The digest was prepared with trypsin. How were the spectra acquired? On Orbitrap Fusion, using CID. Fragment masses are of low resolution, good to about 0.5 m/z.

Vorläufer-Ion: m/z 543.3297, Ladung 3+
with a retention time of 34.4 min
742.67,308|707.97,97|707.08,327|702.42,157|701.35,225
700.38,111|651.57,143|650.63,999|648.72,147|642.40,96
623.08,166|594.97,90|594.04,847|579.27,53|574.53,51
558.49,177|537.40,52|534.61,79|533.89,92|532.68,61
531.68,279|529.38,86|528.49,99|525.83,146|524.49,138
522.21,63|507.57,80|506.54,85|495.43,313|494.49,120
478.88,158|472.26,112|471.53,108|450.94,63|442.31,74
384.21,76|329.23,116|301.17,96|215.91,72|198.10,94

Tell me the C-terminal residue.
The residue is arginine (R).

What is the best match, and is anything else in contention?
GSALIAKREETAIIR (confidence 99%)

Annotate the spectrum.
198.10 b3-18, 215.91 b3, 301.17 a4, 329.23 b4, 384.21 y3-17, 442.31 b5, 472.26 y4, 494.49 y8^2, 495.43 y13^3 or b6-18, 524.49 y14^3, 528.49 b10^2, 537.40 p-18^3, 558.49 y9^2, 594.04 y10^2, 650.63 y11^2, 707.08 y12^2, 742.67 y13^2

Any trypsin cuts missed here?
Yes, 2: after K7 and R8.